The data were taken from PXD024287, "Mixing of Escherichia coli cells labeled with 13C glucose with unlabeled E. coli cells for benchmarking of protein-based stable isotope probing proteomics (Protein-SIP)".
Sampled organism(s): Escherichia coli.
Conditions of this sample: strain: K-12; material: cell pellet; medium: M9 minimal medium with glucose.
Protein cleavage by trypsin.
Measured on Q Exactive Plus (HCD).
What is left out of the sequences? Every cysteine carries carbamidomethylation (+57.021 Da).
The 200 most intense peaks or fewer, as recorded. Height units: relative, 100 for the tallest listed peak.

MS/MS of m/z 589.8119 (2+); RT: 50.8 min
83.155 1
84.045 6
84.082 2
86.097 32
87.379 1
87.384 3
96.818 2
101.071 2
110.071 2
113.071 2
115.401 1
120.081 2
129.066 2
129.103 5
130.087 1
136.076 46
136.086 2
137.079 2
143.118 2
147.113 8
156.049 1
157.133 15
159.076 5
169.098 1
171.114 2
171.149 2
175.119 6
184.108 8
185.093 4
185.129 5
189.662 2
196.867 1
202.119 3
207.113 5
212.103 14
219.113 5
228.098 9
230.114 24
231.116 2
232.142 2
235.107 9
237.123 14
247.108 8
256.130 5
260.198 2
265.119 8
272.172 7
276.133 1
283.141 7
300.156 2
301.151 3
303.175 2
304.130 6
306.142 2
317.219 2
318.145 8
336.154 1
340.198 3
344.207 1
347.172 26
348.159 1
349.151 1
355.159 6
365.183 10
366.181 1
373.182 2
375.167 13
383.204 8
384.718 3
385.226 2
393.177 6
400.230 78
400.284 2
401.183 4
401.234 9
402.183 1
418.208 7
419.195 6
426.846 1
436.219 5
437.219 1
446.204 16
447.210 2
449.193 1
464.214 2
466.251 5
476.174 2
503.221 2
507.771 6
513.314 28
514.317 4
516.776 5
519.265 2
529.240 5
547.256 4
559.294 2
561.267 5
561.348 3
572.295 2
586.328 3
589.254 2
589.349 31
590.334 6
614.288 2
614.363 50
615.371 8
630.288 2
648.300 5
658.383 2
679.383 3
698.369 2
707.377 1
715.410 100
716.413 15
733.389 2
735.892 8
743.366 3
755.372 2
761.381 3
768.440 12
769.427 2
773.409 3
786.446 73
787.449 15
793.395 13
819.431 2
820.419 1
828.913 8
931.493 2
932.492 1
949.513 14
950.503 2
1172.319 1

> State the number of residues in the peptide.
12 amino acid residues.

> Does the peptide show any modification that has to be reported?
No, none to report.

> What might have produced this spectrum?
1) AGTYATTLPAGR | 99%

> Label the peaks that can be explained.
86.097 imm(L/I) | 101.071 a2 | 129.066 b2 | 136.076 imm(Y) | 137.079 imm(Y) iso1 | 159.076 int. GT | 169.098 int. PA | 175.119 y1 | 202.119 a3 | 207.113 int. YA-CO | 212.103 b3-H2O | 230.114 b3 | 231.116 b3 iso1 | 232.142 y2 | 235.107 int. YA | 237.123 int. TY-CO | 247.108 int. TY-H2O | 265.119 int. TY | 303.175 y3 | 318.145 int. TYA-H2O | 336.154 int. TYA | 365.183 a4 | 375.167 b4-H2O | 383.204 y4-NH3 | 384.718 y8-H2O++ | 393.177 b4 | 400.230 y4 | 401.234 y4 iso1 | 436.219 a5 | 437.219 a5 iso1 | 446.204 b5-H2O | 447.210 b5-H2O iso1 | 464.214 b5 | 466.251 y9-H2O++ | 513.314 y5 | 514.317 y5 iso1 | 516.776 y10-H2O++ | 547.256 b6-H2O | 614.363 y6 | 615.371 y6 iso1 | 648.300 b7-H2O | 715.410 y7 | 716.413 y7 iso1 | 761.381 b8-H2O | 768.440 y8-H2O | 769.427 y8-NH3 | 786.446 y8 | 787.449 y8 iso1 | 931.493 y9-H2O | 932.492 y9-H2O iso1 | 949.513 y9

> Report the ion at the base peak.
The peak at m/z 715.410 is the ion y7, which here means the last 7 residues (TTLPAGR), charge 1+.